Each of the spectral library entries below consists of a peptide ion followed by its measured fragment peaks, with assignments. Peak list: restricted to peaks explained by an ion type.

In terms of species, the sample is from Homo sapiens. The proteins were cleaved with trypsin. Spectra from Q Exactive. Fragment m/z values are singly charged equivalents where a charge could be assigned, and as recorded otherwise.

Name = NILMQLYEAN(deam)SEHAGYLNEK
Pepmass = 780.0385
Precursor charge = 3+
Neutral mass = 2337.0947
200.139=1.000 "a2"
228.134=0.519 "b2"
341.218=0.323 "b3"
364.149=0.029 "internal YEA"
373.190=0.249 "internal LMQ"
390.198=0.046 "y3"
503.287=0.036 "y4"
723.369=0.099 "y6"
794.406=0.086 "y7"
813.353=0.031 "y14^2+"
925.427=0.042 "y16-NH3^2+"
931.455=0.040 "y8"
1147.536=0.152 "y10"
1262.565=0.311 "y11"
1333.599=0.151 "y12"
1462.647=0.129 "y13"
1625.722=0.093 "y14"
$$$$
Estimated probability: 0.99

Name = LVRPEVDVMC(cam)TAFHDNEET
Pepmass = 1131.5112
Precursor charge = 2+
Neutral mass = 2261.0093
185.164=0.013 "a2"
213.160=0.021 "b2"
253.094=0.048 "internal HD"
285.135=0.033 "internal FH"
359.122=0.011 "internal DNE"
367.136=0.012 "internal HDN"
369.261=0.113 "b3"
400.161=0.030 "internal FHD"
441.198=0.012 "internal PEVD"
496.180=0.035 "internal HDNE"
595.356=0.034 "b5"
694.422=0.011 "b6"
726.266=0.022 "y6-H2O"
727.252=0.022 "y6-NH3"
744.279=0.202 "y6"
809.450=0.184 "b7"
891.346=0.055 "y7"
908.516=0.060 "b8"
962.387=0.029 "y8"
998.948=0.023 "b17-NH3^2+"
1039.558=0.070 "b9"
1063.468=0.045 "b18-NH3^2+"
1199.587=0.013 "b10"
1223.468=0.022 "y10"
1300.634=0.041 "b11"
1343.678=0.061 "a12"
1354.497=0.018 "y11"
1371.677=0.156 "b12"
1490.748=0.133 "a13"
1518.743=0.319 "b13"
1627.808=0.059 "a14"
1655.805=0.119 "b14"
1770.827=0.296 "b15"
1856.869=0.045 "a16"
1884.872=0.202 "b16"
1893.764=0.027 "y16"
1985.922=0.059 "a17"
2013.916=0.307 "b17"
2142.957=0.349 "b18"
2262.019=1.000 "precursor"
$$$$
Estimated probability: 0.99

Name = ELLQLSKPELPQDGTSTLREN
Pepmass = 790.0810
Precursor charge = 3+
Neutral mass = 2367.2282
198.124=0.095 "internal PQ-CO"
215.139=0.854 "a2"
216.135=0.185 "internal SK"
225.123=0.172 "b2-H2O"
226.119=0.135 "internal PQ"
227.101=0.173 "internal PE"
242.150=0.544 "internal LQ"
243.134=0.801 "b2"
338.207=0.192 "b3-H2O"
340.186=0.382 "internal PEL"
341.146=0.164 "internal PQD"
355.234=0.163 "internal LLQ"
356.217=0.139 "b3"
466.261=0.150 "b4-H2O"
468.280=0.134 "internal KPEL"
484.276=0.134 "b4"
632.336=0.096 "y5"
719.373=0.121 "y6"
877.441=0.549 "y8"
886.444=0.188 "y16^2+"
992.460=0.705 "y9"
1120.518=0.362 "y10"
1200.551=0.263 "y11-NH3"
1217.576=1.000 "y11"
1556.747=0.374 "y14"
$$$$
Estimated probability: 0.99